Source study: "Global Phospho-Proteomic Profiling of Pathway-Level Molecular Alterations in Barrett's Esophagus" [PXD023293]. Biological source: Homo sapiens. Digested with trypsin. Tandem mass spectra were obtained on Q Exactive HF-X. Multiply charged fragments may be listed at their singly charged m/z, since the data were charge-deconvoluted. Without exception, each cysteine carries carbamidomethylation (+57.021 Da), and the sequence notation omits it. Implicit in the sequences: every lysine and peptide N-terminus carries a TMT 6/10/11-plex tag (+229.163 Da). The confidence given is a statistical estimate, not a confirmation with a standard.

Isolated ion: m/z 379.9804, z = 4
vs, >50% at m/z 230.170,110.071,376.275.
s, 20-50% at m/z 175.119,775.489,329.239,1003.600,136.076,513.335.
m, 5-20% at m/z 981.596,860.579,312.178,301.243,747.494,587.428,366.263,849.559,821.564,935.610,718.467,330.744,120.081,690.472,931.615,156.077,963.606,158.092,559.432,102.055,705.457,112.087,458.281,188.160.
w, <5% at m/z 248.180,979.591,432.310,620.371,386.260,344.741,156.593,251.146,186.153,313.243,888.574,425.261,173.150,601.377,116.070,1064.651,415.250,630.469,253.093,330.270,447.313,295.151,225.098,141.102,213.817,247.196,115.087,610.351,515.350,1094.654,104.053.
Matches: {"VYKNELHR": "very high, 99%"}
Modifications: only the fixed ones
Theoretical neutral mass: 1515.8927 Da
Mass error: -0.2 ppm
Bond coverage: 6 of 7
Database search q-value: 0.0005
Species: Homo sapiens
Neutral mass: 1515.892 Da
Residues the ladder does not order: Y2-K3
Fragment annotation:
* 102.055 = imm(E)
* 110.071 = imm(H)
* 112.087 = imm(R-NH3)
* 136.076 = imm(Y)
* 156.593 = y2++
* 158.092 = y1-NH3
* 175.119 = y1
* 230.170 = intact tag
* 295.151 = y2-NH3
* 301.243 = a1
* 312.178 = y2
* 329.239 = b1
* 425.261 = y3
* 821.564 = a3
* 849.559 = b3
* 935.610 = a4
* 963.606 = b4